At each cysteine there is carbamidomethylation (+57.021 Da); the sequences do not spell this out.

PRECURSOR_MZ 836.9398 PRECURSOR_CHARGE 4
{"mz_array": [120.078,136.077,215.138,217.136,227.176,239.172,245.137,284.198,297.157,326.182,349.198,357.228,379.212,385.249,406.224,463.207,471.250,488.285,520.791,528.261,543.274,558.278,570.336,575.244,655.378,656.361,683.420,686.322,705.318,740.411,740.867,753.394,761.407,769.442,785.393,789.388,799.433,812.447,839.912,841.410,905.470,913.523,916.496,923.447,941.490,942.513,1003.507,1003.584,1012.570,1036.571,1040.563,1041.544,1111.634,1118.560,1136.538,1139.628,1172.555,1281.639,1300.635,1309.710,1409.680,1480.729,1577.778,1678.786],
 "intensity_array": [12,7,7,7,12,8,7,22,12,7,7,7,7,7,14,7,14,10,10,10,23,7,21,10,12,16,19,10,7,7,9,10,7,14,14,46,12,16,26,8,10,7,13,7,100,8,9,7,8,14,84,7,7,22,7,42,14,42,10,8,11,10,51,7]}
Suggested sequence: AALKGELEEVVLGLLMTPAQYDSFLLHGAMK
Probability: 0.90
PTMs: none
Precursor error: -7.7 ppm
Bond coverage: 16 of 30
From protein: Annexin (LOC109083873, A0A8C2IZC4)
Location: 103-133
Taxon: Cyprinus carpio
Measured neutral mass: 3343.730 Da
Residues the ladder does not order: A1-L7, L12-G13, L14-M16, D22-S23, H27-K31
Assignments:
* 120.078 = imm(F)
* 136.077 = imm(Y)
* 227.176 = int(LL)
* 284.198 = int(LGL)
* 297.157 = int(PAQ)
* 379.212 = int(LHGA)
* 471.250 = b9++
* 520.791 = b10++
* 543.274 = y5
* 575.244 = int(PAQYD)
* 655.378 = b13++
* 656.361 = y6
* 683.420 = b7
* 740.867 = y13++
* 769.442 = y7
* 789.388 = y14++
* 812.447 = b8
* 839.912 = y15++
* 916.496 = y8
* 941.490 = b9
* 1012.570 = a10
* 1040.563 = b10
* 1111.634 = a11
* 1118.560 = y10
* 1139.628 = b11
* 1281.639 = y11
* 1309.710 = b13
* 1409.680 = y12
* 1480.729 = y13
* 1577.778 = y14

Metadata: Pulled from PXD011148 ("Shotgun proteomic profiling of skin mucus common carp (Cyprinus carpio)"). Taxon: Cyprinus carpio. The sample: material: skin mucus; treatment: Ichthyophthirius multifiliis exposure by cohabitation; time: 9 days post-exposure; group: exposed 9 days. Proteolytic enzyme: trypsin. The instrument was TripleTOF 5600.